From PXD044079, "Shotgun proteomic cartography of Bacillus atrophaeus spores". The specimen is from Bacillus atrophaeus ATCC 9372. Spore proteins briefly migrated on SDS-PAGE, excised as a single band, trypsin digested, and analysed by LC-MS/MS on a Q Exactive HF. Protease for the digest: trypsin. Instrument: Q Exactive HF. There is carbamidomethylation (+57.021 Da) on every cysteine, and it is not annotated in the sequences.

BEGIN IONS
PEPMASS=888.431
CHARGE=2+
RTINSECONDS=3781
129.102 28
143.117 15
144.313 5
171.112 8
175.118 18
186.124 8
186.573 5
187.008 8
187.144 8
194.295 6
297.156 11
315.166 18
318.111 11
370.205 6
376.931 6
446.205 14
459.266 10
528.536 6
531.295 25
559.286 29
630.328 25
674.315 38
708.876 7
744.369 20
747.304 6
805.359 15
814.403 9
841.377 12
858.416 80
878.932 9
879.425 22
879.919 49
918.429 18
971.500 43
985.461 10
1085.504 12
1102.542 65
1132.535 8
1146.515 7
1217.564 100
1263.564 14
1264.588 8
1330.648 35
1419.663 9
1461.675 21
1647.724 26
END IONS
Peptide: KGEMIDMINNGNGQVR
ID confidence: confident
Modifications: none | Molecular formula: C71H122N24O25S2 | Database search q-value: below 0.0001 | Source protein: Large ribosomal subunit assembly factor BipA (bipA, A0ABM5LW21) | Residues: 425-440 | Observed mass: 1774.847 Da | Order taken from the database: K1-G2, G11-N12, G13-V15
Peak annotations:
- 175.118: y_1
- 459.266: y_4
- 630.328: y_6
- 744.369: y_7
- 858.416: y_8
- 971.500: y_9
- 1102.542: y_10
- 1217.564: y_11
- 1330.648: y_12
- 1461.675: y_13
- 186.124: b_2
- 315.166: b_3
- 446.205: b_4
- 559.286: b_5
- 674.315: b_6
- 805.359: b_7
- 918.429: b_8
- 1146.515: b_10
- 841.377: y_8-17
- 1085.504: y_10-17
- 297.156: b_3-18
- 531.295: a_5
- 879.425: p-18^2+
- 879.919: p-17^2+
- 318.111: GEM internal